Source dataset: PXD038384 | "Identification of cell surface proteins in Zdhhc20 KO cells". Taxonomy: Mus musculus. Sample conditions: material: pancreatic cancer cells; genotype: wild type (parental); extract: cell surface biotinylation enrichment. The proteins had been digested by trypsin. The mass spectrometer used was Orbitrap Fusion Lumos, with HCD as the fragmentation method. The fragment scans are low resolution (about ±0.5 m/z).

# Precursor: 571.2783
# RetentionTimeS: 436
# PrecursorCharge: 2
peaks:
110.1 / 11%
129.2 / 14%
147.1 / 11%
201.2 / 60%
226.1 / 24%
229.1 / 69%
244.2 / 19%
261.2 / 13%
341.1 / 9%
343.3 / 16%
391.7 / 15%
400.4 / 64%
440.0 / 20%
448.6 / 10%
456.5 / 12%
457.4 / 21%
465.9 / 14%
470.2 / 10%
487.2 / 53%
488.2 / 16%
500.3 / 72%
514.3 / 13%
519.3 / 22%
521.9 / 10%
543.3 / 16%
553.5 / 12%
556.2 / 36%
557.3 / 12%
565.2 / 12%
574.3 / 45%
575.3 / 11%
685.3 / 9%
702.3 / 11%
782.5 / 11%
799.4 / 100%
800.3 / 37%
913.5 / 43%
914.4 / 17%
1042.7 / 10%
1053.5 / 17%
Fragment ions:
  799.4 y7
  229.1 b2
  400.4 y7++
  201.2 a2
  487.2 y4
  574.3 y5
  913.5 y8
  800.3 y7 M+1
  457.4 y8++
  244.2 y2-NH3
  914.4 y8 M+1
  343.3 b3
  488.2 y4 M+1
  129.2 y1-H2O
  261.2 y2
  147.1 y1
  702.3 y6
  575.3 y5 M+1
  782.5 y7-NH3
  470.2 y4-NH3
  521.9 y9++
  685.3 y6-NH3
Possible peptides:
#1 VENPQSPENK	0.99
Formula: C47H76N14O19
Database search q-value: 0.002
Protein match: Cadherin-17 (Cdh17, Q9R100)
Position in protein: 814-823
Neutral mass: 1140.542 Da
Residues the ladder does not order: P7-E8